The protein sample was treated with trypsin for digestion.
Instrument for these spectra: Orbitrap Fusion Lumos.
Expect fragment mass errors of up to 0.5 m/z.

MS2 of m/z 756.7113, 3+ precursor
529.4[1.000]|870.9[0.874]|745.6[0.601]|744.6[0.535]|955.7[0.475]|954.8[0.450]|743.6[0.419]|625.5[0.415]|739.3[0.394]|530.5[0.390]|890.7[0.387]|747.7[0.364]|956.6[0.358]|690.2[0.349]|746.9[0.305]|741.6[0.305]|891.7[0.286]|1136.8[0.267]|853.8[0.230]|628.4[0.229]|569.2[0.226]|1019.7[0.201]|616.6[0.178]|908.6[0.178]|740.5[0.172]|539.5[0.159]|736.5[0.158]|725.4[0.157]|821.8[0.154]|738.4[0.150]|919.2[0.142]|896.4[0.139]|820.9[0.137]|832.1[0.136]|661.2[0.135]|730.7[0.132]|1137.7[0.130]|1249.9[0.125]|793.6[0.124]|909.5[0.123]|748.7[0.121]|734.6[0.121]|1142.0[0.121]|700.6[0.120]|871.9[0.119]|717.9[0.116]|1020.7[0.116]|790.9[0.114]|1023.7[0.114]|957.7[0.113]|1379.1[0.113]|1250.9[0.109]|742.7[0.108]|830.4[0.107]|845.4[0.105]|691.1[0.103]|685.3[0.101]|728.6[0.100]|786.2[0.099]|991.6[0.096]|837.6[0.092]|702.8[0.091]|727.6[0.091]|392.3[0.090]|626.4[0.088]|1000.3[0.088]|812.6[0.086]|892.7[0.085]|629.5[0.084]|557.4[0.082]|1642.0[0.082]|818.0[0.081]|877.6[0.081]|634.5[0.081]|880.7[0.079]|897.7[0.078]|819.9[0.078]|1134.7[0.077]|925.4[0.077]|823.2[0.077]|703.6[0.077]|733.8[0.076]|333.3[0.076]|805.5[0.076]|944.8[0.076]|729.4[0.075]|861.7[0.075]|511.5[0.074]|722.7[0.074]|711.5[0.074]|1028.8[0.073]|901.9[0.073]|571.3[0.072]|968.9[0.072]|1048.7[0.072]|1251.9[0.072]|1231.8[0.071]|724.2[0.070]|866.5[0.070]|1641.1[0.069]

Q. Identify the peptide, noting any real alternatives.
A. QAAPYDVYDLLEFDVPVGTR
Match confidence: 0.99

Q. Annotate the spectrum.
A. 529.4 [y_5], 870.9 [b_15++], 745.6 [b_7], 743.6 [y_7], 625.5 [b_11++], 530.5 [y_5 isotope], 890.7 [y_8], 690.2 [b_12++], 1136.8 [b_10], 628.4 [y_6 or b_6-H2O], 569.2 [b_10++], 1019.7 [y_9], 616.6 [b_11-H2O++], 908.6 [b_8], 919.2 [b_16++], 820.9 [b_14++], 1137.7 [b_10 isotope], 1249.9 [b_11], 909.5 [b_8 isotope], 1020.7 [y_9 isotope], 1023.7 [b_9], 1250.9 [b_11 isotope], 728.6 [b_7-NH3], 1642.0 [b_14 isotope], 333.3 [y_3], 511.5 [y_5-H2O], 968.9 [b_17++], 1231.8 [b_11-H2O], 1641.1 [b_14]

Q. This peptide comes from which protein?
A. NADH dehydrogenase [ubiquinone] iron-sulfur protein 2 (nad7, F2YI96), residues 238 to 257.

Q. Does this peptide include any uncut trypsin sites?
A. There are none.

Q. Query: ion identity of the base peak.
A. m/z 529.4: y_5, the last 5 residues (PVGTR), charge 1+.

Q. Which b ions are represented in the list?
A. b7, b8, b9, b10, b11, b12, b14, b15, b16 and b17.